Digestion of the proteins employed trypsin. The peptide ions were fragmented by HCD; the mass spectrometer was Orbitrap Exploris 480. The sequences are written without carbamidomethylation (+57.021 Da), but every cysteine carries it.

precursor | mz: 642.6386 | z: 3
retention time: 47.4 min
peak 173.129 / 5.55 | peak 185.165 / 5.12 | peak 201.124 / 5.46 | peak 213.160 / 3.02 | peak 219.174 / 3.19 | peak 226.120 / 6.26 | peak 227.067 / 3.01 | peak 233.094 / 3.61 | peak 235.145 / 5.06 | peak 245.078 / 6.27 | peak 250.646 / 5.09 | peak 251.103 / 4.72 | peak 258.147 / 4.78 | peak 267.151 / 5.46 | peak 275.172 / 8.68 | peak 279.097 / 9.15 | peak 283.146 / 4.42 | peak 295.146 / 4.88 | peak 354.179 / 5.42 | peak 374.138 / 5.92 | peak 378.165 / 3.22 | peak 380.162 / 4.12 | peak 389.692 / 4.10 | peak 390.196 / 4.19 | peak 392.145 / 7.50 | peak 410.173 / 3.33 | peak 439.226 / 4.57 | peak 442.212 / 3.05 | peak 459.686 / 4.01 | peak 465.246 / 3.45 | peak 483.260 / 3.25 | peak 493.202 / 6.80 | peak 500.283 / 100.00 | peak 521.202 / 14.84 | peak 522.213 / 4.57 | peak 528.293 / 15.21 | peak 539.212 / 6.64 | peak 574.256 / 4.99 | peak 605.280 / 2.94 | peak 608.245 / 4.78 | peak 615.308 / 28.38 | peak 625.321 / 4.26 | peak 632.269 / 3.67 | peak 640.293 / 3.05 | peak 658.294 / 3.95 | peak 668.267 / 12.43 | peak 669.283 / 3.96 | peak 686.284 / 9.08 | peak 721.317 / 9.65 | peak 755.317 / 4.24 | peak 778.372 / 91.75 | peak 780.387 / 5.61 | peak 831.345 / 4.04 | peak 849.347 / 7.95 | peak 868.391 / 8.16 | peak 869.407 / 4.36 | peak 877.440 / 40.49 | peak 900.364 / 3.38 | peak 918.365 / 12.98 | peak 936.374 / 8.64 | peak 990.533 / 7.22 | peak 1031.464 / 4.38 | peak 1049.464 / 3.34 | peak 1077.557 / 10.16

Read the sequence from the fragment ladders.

A neutral mass of 1924.894 Da follows from the precursor at m/z 642.6386 with charge 3+.

y ladder, starting at 19.018 for water plus a proton, read from the C-terminus:
y2 275.172: +256.154 = a mass that would fit K + Q
y4 500.283: +225.111 = a mass that would fit P + Q
y5 615.308: +115.025 = D
y6 778.372: +163.064 = Y
y7 877.440: +99.068 = V
y8 990.533: +113.093 = L/I
y9 1077.557: +87.024 = S
From: last y ion; to: whole peptide (MH+); difference: 848.34 = a gap that this step does not resolve

b-ion ladder, read starting at the N-terminus, from a single proton (1.007):
b2 245.078: +244.071 = a mass that would fit D + E, or M(+15.99) + P
b3 392.145: +147.067 = F
b4 539.212: +147.067 = F
b5 686.284: +147.072 = F
b6 849.347: +163.063 = Y
b7 936.374: +87.027 = S
b8 1049.464: +113.090 = L/I

What the steps support is <gap 244.071>FFFYSLVYD<gap 225.111><gap 256.154>; they leave the rest open. Mass does not tell L from I, so L stands for either.

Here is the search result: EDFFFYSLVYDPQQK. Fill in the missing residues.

244.071 Da is ED, whose residues add up to 244.070.
225.111 Da is PQ, whose residues add up to 225.111.
256.154 Da is QK, whose residues add up to 256.154.
Its calculated mass is 1924.888 Da, and the precursor gives 1924.894.

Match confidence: 99%
Peaks accounted for: y4 at 500.283 | y6 at 778.372 | y7 at 877.440 | y5 at 615.308 | b4-H2O at 521.202 | b7-H2O at 918.365 | b5-H2O at 668.267 | y9 at 1077.557 | int(YD) at 279.097 | b5 at 686.284 | y2 at 275.172 | b7 at 936.374 | b6 at 849.347 | b3 at 392.145 | y8 at 990.533 | b4 at 539.212 | b2 at 245.078 | int(PQ) at 226.120 | b3-H2O at 374.138 | int(SL-CO) at 173.129 | int(SL) at 201.124 | int(FF-CO) at 267.151 | int(PQQ) at 354.179 | int(LV-CO) at 185.165 | y4^2+ at 250.646 | int(FF) at 295.146 | y2-NH3 at 258.147 | int(YS) at 251.103 | y7^2+ at 439.226 | b8-H2O at 1031.464 | y6^2+ at 389.692 | b6-H2O at 831.345 | int(YS-H2O) at 233.094 | b8 at 1049.464 | int(DFF) at 410.173 | y4-NH3 at 483.260 | int(VYD) at 378.165 | int(FFF) at 442.212 | int(LV) at 213.160 | b2-H2O at 227.067 | int(FFFY) at 605.280